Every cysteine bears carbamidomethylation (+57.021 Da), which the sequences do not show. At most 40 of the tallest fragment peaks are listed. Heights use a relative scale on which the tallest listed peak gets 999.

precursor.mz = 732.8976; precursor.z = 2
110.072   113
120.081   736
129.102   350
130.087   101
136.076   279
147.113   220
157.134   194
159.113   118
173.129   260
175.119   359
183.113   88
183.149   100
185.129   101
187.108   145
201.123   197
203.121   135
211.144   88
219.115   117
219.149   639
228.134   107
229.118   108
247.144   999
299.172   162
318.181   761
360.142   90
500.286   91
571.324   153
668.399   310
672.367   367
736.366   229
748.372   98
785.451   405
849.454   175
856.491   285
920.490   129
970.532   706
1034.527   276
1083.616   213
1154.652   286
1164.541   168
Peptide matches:
1. VFAINALTAEIM[Oxidation]R 0.99
Mods: oxidation on M12
Molecular formula: C65H109N17O19S
Precursor error: +0.0 ppm
Matched intensity: 72%
Cleavages seen: 7 of 12
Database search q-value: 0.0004
Neutral mass: 1463.781 Da
Order not fixed by the main ion series: V1-F2, T8-M12
What each peak is:
  247.144 b2
  318.181 b3
  120.081 imm. F
  970.532 y9-CH4SO
  219.149 a2
  785.451 y7-CH4SO
  672.367 y6-CH4SO
  175.119 y1
  1154.652 y11-CH4SO
  856.491 y8-CH4SO
  1034.527 y9
  736.366 y6
  1083.616 y10-CH4SO
  157.134 AI-CO internal
  849.454 y7
  299.172 AIN internal
  571.324 y5-CH4SO
  920.490 y8
  219.115 FA internal
  228.134 IN internal
  185.129 AI internal
  500.286 y4-CH4SO

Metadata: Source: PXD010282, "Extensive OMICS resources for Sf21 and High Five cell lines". Organisms in this study: Spodoptera frugiperda and Trichoplusia ni. Protein cleavage by trypsin. Where isotope peaks gave a fragment's charge, it was converted to its singly charged m/z.